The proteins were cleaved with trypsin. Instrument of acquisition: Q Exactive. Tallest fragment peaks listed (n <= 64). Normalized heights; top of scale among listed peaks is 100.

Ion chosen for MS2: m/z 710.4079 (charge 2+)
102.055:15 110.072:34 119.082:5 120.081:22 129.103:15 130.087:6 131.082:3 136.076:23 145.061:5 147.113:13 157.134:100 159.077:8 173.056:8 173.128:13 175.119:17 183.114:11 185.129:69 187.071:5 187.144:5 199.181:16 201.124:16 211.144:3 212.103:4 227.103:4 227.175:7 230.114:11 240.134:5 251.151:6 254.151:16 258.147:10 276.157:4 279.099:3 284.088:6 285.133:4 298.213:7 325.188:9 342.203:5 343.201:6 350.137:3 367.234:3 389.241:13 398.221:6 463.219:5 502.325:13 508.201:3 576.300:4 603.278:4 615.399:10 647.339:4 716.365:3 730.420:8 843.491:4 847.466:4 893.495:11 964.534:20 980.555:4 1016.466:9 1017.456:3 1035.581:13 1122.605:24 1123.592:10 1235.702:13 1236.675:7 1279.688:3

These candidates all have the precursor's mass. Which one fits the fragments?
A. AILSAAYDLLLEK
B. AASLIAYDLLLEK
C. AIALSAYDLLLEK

Selected: A, AILSAAYDLLLEK. Matched b and y ions: 13 for A, 10 for B and 10 for C.

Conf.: 0.99
Assignments: y1 at 147.113, y2 at 276.157, y3 at 389.241, y4 at 502.325, y5 at 615.399, y6 at 730.420, y7 at 893.495, y8 at 964.534, y9 at 1035.581, y10 at 1122.605, y11 at 1235.702, b2 at 185.129, b3 at 298.213, y1-H2O at 129.103, y1-NH3 at 130.087, y2-H2O at 258.147, b4-H2O at 367.234, a2 at 157.134, internal SA-CO at 131.082, internal SA at 159.077, internal LS-CO at 173.128, internal LS-H2O at 183.114, internal IL-CO at 199.181, internal LS at 201.124, internal SAA-H2O at 212.103, internal IL at 227.175, internal SAA at 230.114, internal YD at 279.099, internal DLL at 342.203, internal LSAA at 343.201, internal AYD at 350.137, internal AYDL at 463.219, imm(E) at 102.055, imm(Y) at 136.076